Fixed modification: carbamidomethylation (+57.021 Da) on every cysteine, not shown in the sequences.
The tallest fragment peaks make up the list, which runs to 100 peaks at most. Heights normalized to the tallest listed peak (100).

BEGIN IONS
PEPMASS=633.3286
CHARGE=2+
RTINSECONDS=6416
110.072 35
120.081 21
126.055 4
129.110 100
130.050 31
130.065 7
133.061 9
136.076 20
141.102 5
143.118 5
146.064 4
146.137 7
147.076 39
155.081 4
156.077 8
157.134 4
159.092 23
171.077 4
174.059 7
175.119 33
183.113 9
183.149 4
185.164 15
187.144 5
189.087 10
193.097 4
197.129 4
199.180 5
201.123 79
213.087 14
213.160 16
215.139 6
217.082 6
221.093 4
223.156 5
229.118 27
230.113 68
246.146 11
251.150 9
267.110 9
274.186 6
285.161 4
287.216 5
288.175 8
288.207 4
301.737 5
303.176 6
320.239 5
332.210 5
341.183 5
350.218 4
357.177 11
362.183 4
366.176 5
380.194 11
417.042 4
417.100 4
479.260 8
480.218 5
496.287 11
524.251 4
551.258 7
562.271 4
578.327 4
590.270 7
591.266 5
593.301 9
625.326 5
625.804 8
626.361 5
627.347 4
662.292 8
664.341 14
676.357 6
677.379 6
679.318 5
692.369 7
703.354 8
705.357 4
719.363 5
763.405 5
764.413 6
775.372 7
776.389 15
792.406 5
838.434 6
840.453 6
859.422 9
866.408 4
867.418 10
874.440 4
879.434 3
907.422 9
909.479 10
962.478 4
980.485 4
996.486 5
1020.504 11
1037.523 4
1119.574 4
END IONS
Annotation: 147.076: y(1) +Q, 246.146: y(2) +V, 496.287: y(4) +HL, 625.326: y(5) +E, 838.434: y(7) +NV, 909.479: y(8) +A, 1037.523: y(9) +Q, 229.118: b(2) +DL, 357.177: b(3) +Q, 907.422: b(8), 1020.504: b(9) +L, 1119.574: b(10) +V, 130.050: y(1)-NH3, 479.260: y(4)-NH3, 524.251: b(5)-H2O, 201.123: a(2), 879.434: a(8), 350.218: int(HLV), 362.183: int(EHL-H2O), 366.176: int(VEH), 380.194: int(EHL), 480.218: int(NVEH), 110.072: Imm-H
Interpretation: DLQANVEHLVQ (confidence 0.99)
Modified residues: none
Elemental formula: C54H88N16O19
Calculated mass: 1264.6412 Da
Mass error: +1.2 ppm
Share of listed intensity explained: 32%
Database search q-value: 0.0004
Protein's organism: Homo sapiens

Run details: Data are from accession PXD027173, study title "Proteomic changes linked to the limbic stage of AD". Source species: Homo sapiens. Sample details: material: brain tissue, entorhinal cortex; clinical group: Alzheimer's disease (Braak stage III-IV); extract: NAS-d3 chemical acetylation, unenriched peptides (global proteome and acetylome). For digestion, trypsin was used. Spectra were acquired by HCD fragmentation; the instrument was Q Exactive HF.